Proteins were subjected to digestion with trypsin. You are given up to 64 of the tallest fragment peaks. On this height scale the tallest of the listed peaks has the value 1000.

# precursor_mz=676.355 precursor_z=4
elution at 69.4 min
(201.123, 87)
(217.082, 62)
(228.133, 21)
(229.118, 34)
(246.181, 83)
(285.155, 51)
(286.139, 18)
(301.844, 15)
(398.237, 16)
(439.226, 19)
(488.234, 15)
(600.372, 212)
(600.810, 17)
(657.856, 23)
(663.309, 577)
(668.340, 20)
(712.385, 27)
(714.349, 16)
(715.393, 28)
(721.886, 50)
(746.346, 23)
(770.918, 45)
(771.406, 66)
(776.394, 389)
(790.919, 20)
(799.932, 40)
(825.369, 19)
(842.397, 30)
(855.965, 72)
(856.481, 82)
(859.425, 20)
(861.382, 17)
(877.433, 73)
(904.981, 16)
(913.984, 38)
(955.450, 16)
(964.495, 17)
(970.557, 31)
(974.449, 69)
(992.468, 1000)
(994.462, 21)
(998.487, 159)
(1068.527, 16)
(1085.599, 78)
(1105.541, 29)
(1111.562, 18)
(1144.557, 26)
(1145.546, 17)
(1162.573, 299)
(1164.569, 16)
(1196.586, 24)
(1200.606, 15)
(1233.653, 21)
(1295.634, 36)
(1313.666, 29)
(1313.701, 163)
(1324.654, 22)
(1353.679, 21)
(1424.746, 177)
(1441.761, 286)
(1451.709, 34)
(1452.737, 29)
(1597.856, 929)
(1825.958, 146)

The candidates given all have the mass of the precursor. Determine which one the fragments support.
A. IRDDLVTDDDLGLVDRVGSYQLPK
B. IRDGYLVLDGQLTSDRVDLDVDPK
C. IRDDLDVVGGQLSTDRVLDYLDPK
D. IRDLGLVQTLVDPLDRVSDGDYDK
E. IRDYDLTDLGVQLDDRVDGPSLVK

Result: E, IRDYDLTDLGVQLDDRVDGPSLVK.

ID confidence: secure
Ion assignments: b8 at 992.468, y15 at 1597.856, b5 at 663.309, b6 at 776.394, b10 at 1162.573, y13 at 1441.761, y6 at 600.372, y13-17 at 1424.746, y12 at 1313.701, y17 at 1825.958, SL internal at 201.123, y2 at 246.181, y10 at 1085.599, b7 at 877.433, y16^2 at 855.965, b8-18 at 974.449, TD internal at 217.082, GVQ internal at 285.155, y14^2 at 770.918, DL internal at 229.118, y9 at 970.557, b9 at 1105.541, y7 at 715.393, y13-18^2 at 712.385, b10-18 at 1144.557, VQ internal at 228.133, b7-18 at 859.425, y15-17^2 at 790.919, b7^2 at 439.226, DLG internal at 286.139, y11^2 at 600.810, b10-17 at 1145.546, y17-17^2 at 904.981, LGVQ internal at 398.237, b8-17^2 at 488.234, y11 at 1200.606